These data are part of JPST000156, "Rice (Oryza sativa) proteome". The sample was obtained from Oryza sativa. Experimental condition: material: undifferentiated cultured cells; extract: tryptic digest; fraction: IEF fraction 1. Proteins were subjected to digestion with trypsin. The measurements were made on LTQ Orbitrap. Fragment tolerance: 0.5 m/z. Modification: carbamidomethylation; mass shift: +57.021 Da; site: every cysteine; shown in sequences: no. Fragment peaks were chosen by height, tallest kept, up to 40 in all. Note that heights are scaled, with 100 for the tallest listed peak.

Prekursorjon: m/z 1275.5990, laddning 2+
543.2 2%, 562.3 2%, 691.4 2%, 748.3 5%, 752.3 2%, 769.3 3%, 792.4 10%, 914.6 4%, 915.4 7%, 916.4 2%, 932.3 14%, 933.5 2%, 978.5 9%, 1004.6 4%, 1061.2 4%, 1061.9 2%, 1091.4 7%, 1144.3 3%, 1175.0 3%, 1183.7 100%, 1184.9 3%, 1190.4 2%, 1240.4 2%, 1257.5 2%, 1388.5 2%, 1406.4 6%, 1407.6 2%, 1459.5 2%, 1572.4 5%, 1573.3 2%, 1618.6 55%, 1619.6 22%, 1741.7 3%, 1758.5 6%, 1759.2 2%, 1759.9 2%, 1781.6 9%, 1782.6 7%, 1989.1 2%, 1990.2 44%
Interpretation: LAPFNPEYPDESVLWTESGDVGK
Probability correct: 99%
Molecular formula: C116H168N26O39 | Mass error: -5.0 ppm | Matched intensity: 80% | Bond coverage: 10 of 22 | Observed mass: 2549.183 Da | Order not fixed by the main ion series: L1-A2, P3-F4, P6-E7, P9-D10, E11-V13, T16-E17, S18-K23
Ions assigned:
- 562.3: y6
- 792.4: y8
- 978.5: y9
- 1091.4: y10
- 1406.4: y13
- 1618.6: y15
- 1781.6: y16
- 1004.6: y18++
- 1061.2: y19++
- 1183.7: y21++
- 543.2: b5
- 769.3: b7
- 932.3: b8
- 1144.3: b10
- 1459.5: b13
- 1572.4: b14
- 1758.5: b15
- 1388.5: y13-H2O
- 752.3: b7-NH3
- 915.4: b8-NH3
- 1741.7: b15-NH3
- 916.4: b8-NH3 isotope
- 933.5: b8 isotope
- 1407.6: y13 isotope
- 1573.3: b14 isotope
- 1619.6: y15 isotope
- 1782.6: y16 isotope